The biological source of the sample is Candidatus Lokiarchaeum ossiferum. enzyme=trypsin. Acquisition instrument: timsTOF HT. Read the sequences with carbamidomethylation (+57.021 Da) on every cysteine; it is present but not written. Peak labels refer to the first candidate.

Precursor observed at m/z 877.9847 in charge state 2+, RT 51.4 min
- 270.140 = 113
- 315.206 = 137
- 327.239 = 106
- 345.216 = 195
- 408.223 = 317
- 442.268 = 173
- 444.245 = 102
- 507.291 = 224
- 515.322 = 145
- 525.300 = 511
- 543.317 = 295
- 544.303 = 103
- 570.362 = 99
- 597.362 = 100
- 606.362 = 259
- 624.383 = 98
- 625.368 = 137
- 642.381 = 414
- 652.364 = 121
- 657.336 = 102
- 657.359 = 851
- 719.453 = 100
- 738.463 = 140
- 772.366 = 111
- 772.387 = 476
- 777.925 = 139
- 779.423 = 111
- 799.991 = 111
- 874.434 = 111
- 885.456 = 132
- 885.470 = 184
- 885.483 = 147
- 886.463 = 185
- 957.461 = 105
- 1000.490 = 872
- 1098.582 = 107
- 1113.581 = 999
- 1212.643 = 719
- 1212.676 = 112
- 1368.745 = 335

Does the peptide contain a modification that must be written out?
No reportable modification.

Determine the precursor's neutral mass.
A neutral mass of 1753.955 Da follows from (m/z − 1.00728) × 2.

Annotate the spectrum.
{"b3-H2O": 270.140, "y3": 345.216, "b5": 444.245, "a6": 515.322, "b6-H2O": 525.300, "b6": 543.317, "b7-H2O": 624.383, "b7": 642.381, "y7": 657.359, "y8": 772.387, "y16(2+)": 777.925, "y9": 885.470, "y10": 1000.490, "y11": 1113.581, "y12": 1212.643, "y14": 1368.745}

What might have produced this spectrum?
TVSVGVVLDIDPGSAPTK
Certainty: 99%